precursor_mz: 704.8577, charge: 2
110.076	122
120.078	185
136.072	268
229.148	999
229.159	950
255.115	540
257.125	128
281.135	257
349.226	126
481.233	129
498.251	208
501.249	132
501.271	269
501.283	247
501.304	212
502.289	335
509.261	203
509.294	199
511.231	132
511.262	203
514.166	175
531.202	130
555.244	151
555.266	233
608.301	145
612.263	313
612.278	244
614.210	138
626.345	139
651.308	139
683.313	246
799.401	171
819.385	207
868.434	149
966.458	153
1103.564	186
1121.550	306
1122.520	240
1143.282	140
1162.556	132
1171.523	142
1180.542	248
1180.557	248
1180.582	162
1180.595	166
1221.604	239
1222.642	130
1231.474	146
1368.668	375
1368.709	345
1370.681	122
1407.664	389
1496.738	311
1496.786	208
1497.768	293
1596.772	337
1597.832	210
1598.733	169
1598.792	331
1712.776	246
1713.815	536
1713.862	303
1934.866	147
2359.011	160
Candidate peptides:
1. GGAAQLAGPAAEADPL, probability 0.90
Theoretical neutral mass: 1407.6994 Da; Error: +1.0 ppm; Bonds covered: 4 of 15; Protein match: E3 ubiquitin-protein ligase RNF114 (RNF114, Q9Y508); Location: 9-24; Residues whose order the peaks leave open: G1-A4, Q5-L6, A7-G8, P9-D14, P15-L16
Annotated peaks: y2 229.159, b14 1180.557, b6 498.251, b8-H2O 608.301, b8 626.345, b14-H2O 1162.556, b6-NH3 481.233, b4 257.125

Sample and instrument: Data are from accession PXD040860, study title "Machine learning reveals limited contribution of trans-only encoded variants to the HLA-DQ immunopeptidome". Taxonomy: Homo sapiens. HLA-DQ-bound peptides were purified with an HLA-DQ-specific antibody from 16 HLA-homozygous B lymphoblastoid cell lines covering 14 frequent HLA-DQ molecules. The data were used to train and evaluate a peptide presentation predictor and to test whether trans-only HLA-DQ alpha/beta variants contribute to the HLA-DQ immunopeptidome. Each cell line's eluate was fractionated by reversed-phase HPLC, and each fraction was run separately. These are peptides measured without any protease digest. These spectra were measured on TripleTOF 5600.